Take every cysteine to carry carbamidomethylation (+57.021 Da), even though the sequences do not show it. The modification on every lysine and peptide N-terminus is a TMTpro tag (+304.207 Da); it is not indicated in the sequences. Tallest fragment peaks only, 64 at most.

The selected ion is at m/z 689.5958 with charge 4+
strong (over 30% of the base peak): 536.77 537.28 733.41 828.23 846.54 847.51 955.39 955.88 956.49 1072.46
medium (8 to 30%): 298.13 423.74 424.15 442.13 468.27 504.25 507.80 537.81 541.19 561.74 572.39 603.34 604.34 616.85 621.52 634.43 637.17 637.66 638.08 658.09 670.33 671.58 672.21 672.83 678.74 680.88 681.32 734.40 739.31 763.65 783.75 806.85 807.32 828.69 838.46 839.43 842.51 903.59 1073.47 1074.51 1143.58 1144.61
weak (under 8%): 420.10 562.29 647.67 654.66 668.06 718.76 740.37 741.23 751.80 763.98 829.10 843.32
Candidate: IADELPAEPTAGDVPDQEVEEAR (prob. 90%)
Chemical formula: C111[13C]7H188N28[15N]2O45 | Mass error: +0.7 ppm | Explained intensity: 45% | Bonds covered: 8 of 22 | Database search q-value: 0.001 | Protein's organism: Streptomyces formicae | Neutral mass: 2754.354 Da | Order not shown by the fragments: I1-D3, P6-E8, P9-A11, G12-V14, P15-E18, E20-R23
Annotated peaks: 504.25 = y4 | 536.77 = y9^2 | 603.34 = y5 | 604.34 = b3 | 672.21 = y12^2 | 733.41 = b4 | 734.40 = b4 isotope | 806.85 = y15^2 | 842.51 = b14^2 or y7-18 | 846.54 = b5 | 847.51 = b5 isotope | 955.88 = y18^2 | 1072.46 = y9 | 1073.47 = y9 isotope | 1143.58 = b8 | 1144.61 = b8 isotope

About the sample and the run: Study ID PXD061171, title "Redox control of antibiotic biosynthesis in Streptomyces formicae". In terms of species, the sample is from Streptomyces formicae. The protein sample was treated with trypsin for digestion. Recorded with CID fragmentation (instrument: Orbitrap Eclipse). Fragment tolerance: 0.5 m/z.